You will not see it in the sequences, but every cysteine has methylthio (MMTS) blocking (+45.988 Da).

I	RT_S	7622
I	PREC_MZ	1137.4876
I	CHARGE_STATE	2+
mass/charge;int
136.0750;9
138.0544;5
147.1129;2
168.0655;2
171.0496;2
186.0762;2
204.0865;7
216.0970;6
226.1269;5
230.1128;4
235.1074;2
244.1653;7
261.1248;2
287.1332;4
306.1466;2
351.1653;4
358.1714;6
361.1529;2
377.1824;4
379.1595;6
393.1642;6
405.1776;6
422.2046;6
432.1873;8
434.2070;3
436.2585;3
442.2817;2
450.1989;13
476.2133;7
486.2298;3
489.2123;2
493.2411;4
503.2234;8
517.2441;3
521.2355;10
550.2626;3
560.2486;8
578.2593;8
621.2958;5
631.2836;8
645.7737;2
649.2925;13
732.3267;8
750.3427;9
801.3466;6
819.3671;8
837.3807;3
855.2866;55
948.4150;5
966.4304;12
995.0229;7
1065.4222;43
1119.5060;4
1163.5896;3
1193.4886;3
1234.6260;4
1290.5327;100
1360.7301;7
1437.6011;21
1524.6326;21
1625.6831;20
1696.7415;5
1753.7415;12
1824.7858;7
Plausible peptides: {"SGAYAAGATSFPQPLPCSECPK": 0.99}
Modified residues: only the fixed ones
Molecular formula: C97H148N24O31S4
Calculated monoisotopic mass: 2272.9625 Da
Error: -0.8 ppm
Taxon: Heligmosomoides polygyrus
Stretches of unproven order: S1-A3, P14-L15, P16-E19
Annotation: 147.11 = y1, 244.17 = y2, 393.16 = y3, 855.29 = y7, 1065.42 = y9, 1193.49 = y10, 1290.53 = y11, 645.77 = y11^2+, 1437.60 = y12, 1524.63 = y13, 1625.68 = y14, 1753.74 = y16, 1824.79 = y17, 948.42 = y18^2+, 216.10 = b3, 379.16 = b4, 450.20 = b5, 521.24 = b6, 578.26 = b7, 649.29 = b8, 750.34 = b9, 837.38 = b10, 361.15 = b4-H2O, 432.19 = b5-H2O, 503.22 = b6-H2O, 560.25 = b7-H2O, 631.28 = b8-H2O, 732.33 = b9-H2O, 819.37 = b10-H2O, 966.43 = b11-H2O, 351.17 = a4, 422.20 = a5, 493.24 = a6, 550.26 = a7, 621.30 = a8, 230.11 = internal GAT, 235.11 = internal AY, 306.15 = internal AYA, 377.18 = internal AYAA, 436.26 = internal PQPL, 136.08 = imm Y

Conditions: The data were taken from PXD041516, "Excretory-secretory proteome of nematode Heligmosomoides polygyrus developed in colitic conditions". Sample from Heligmosomoides polygyrus bakeri. Sample conditions: material: excretory-secretory products; time: L4 stage (6 days post infection). For digestion, trypsin was used. The peptides were measured on LTQ Orbitrap Elite.